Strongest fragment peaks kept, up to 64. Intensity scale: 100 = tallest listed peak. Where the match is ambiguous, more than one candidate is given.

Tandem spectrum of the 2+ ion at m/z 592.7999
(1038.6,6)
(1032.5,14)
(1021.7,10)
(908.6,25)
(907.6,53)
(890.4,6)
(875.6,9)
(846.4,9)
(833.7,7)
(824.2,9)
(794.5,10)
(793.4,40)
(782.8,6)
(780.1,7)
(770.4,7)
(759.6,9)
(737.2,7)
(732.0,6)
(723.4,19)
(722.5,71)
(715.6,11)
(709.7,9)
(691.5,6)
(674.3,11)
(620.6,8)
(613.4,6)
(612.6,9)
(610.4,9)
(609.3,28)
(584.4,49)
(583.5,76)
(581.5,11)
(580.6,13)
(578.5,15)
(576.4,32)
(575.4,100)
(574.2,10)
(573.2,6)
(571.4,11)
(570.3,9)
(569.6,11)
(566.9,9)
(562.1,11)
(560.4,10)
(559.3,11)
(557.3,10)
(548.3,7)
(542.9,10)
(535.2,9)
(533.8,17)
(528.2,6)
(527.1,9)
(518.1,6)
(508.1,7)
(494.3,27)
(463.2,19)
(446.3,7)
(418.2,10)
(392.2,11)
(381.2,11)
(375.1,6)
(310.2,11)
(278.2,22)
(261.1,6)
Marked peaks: 261.1 is b2-NH3; 278.2 is b2; 310.2 is y2; 375.1 is b3-NH3; 381.2 is y3; 392.2 is b3; 446.3 is b4-NH3; 463.2 is b4; 494.3 is y4; 548.3 is a5; 559.3 is b5-NH3; 583.5 is p-H2O²⁺; 609.3 is y5; 610.4 is y5 M+1; 674.3 is b6-NH3; 691.5 is b6; 722.5 is y6; 723.4 is y6 M+1; 793.4 is y7; 794.5 is y7 M+1; 875.6 is b8; 890.4 is y8-NH3; 907.6 is y8; 908.6 is y8 M+1; 1021.7 is y9; 1038.6 is b9
Likeliest peptide: YNNALDLAYK (very high, 99%)
PTMs: none
Formula: C54H81N13O17
Mass error: -1.8 ppm
Backbone bonds with an ion: 9 of 9
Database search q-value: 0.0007
Neutral mass: 1183.585 Da
Residues whose order the peaks leave open: none

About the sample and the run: The sample comes from Clostridioides difficile 050-P50-2011. The study examines how Clostridioides difficile adapts to iron limitation and what role the ferric uptake regulator Fur plays, using transcriptomics, proteomics and metabolomics. Wild type and a fur mutant were grown in minimal medium with low (0.2 µM) or high (15 µM) iron and harvested in exponential phase. Cells lysed by sonication in urea/thiourea/CHAPS buffer, acetone precipitation, SDS-PAGE with lanes cut into 10 slices, in-gel trypsin digestion; nanoLC (self-packed C18, 80 min acetic acid/acetonitrile gradient) on an Orbitrap Elite. Sample conditions: material: cells (cytoplasmic proteome); genotype: wild type; treatment: high iron; dose: 15 µM iron; time: exponential growth phase; medium: Clostridium difficile minimal medium (CDMM). Enzyme used for proteolysis: trypsin. Recorded with CID fragmentation (instrument: LTQ Orbitrap Elite). Expect fragment mass errors of up to 0.5 m/z.